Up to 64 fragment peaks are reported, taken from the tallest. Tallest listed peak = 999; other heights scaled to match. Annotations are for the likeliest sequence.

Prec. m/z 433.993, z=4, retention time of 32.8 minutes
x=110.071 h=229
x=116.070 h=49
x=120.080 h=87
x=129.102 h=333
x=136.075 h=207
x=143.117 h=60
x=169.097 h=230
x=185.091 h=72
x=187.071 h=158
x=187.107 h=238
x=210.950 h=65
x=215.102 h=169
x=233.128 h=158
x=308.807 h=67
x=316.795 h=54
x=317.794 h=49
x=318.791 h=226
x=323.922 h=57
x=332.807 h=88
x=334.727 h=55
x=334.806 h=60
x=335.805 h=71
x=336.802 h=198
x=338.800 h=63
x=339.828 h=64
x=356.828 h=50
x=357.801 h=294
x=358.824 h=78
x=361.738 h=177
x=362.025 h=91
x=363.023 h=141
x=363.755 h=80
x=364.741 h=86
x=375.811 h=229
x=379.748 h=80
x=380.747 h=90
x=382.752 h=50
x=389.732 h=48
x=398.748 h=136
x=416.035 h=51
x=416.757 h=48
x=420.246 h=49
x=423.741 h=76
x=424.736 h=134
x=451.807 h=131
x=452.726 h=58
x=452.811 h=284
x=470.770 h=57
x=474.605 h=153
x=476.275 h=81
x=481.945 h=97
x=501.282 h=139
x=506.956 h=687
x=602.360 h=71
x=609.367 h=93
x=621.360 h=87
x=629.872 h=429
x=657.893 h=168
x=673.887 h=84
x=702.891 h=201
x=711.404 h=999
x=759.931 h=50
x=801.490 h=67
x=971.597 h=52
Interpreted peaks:
- 136.075: imm(Y)
- 187.071: y2-H2O+
- 187.107: a2+
- 215.102: b2+
- 474.605: y12+++
- 506.956: y13+++
- 602.360: y5+
- 621.360: y11-NH3++
- 629.872: y11++
- 702.891: y12-NH3++
- 711.404: y12++
- 759.931: y13++
- 801.490: y7+
- 971.597: y9+
Ranked matches:
  VDPYMRVAAKRLKEG (probable)
PTMs: none
Intensity explained: 39%
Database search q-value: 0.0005
Taxon: Homo sapiens

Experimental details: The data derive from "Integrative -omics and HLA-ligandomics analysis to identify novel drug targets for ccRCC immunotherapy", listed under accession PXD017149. Biological source: Homo sapiens. Experimental condition: material: tumor tissue; clinical group: clear cell renal cell carcinoma; extract: HLA class II peptides (Tü39 and L243 immunoprecipitation). These are peptides measured without any protease digest. Spectra from LTQ Orbitrap, fragmentation method HCD.